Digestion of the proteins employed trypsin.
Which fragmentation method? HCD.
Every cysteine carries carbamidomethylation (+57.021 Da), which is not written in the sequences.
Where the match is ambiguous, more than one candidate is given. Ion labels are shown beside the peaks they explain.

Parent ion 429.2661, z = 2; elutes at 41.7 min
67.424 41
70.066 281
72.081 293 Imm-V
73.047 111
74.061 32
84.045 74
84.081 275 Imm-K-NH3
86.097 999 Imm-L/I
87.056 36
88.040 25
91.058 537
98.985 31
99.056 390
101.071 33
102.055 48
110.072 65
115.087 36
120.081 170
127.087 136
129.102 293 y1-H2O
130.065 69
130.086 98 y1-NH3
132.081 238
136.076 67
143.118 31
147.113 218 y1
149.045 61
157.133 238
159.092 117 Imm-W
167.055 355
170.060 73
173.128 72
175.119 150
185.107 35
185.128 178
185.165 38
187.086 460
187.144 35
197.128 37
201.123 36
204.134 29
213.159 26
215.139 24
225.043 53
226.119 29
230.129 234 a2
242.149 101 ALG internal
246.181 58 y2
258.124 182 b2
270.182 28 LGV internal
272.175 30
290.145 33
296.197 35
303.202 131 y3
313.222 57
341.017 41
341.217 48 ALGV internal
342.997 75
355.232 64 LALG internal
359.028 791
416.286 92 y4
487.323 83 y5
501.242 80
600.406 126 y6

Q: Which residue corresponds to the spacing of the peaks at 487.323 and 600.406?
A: The gap is 113.083, which matches leucine or isoleucine (L/I), residue mass 113.084.

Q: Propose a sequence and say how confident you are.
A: AWLALGVK
Probability correct: 99%

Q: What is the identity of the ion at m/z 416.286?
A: m/z 416.286 represents y4, namely the last 4 residues (LGVK), charge 1+.